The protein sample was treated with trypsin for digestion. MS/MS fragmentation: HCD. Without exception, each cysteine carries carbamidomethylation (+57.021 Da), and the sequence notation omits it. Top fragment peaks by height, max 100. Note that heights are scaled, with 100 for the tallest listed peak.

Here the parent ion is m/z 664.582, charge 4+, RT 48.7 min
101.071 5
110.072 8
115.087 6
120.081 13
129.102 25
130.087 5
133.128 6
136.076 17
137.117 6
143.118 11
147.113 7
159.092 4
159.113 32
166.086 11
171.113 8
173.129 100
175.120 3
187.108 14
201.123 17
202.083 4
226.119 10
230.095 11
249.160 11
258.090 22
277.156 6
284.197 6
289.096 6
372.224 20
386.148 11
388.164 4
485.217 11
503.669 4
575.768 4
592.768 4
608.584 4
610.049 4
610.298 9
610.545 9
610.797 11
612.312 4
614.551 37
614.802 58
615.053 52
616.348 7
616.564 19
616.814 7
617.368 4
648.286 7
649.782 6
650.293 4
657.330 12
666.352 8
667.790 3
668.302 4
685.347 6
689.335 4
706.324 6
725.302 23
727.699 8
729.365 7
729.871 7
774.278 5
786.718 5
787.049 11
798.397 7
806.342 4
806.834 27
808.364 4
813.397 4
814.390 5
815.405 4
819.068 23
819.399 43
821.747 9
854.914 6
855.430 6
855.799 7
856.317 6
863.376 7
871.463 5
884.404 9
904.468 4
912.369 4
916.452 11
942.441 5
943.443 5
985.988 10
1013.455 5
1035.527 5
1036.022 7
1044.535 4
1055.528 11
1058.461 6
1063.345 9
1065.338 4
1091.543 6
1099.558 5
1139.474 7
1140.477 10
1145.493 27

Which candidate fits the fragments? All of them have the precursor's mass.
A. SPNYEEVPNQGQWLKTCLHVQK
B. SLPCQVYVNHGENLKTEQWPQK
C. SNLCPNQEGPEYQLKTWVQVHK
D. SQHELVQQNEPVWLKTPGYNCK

B

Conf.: 99%
Peaks accounted for:
147.113  y1
372.224  y3
815.405  y6
916.452  y7
1044.535  y8
729.365  y12^2
854.914  y14^2
904.468  y15^2
985.988  y16^2
1035.527  y17^2
1099.558  y18^2
786.718  y19^3
819.068  y20^3
614.551  y20^4
201.123  b2
685.347  b6
657.330  b17^3
129.102  y1-H2O
130.087  y1-NH3
668.302  b6-NH3
173.129  a2
386.148  int PCQ
388.164  int CQV
485.217  int PCQV
648.286  int PCQVY
101.071  immonium Q
110.072  immonium H
136.076  immonium Y
159.092  immonium W
614.802  y20^4 13C
615.053  y20^4 13C2
729.871  y12^2 13C
787.049  y19^3 13C
819.399  y20^3 13C
1036.022  y17^2 13C